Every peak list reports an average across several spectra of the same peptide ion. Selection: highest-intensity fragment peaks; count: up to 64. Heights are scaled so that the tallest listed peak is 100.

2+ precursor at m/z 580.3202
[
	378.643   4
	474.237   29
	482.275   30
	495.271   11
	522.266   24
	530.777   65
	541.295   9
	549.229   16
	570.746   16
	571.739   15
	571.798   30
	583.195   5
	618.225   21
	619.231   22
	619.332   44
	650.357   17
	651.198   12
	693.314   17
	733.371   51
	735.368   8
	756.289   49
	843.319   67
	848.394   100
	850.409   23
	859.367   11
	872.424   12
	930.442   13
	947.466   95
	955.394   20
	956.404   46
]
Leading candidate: VLVDNHGHLR
Certainty: 0.99
PTMs: none | Elemental formula: C50H82N18O14 | Calculated monoisotopic mass: 1158.6258 Da | Order not fixed by the main ion series: L9-R10
Explained peaks:
y4: 482.275
y5 +H: 619.332
y6 +N: 733.371
y7 +D: 848.394
y8 +V: 947.466
y8(2+): 474.237
y9(2+) +L: 530.777
b5: 541.295
b7 +HG: 735.368
b8 +H: 872.424
y8-17: 930.442
y9-17(2+): 522.266
prec-17(2+): 571.798

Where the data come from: Organism of origin: Zea mays. The fragmentation method was CID.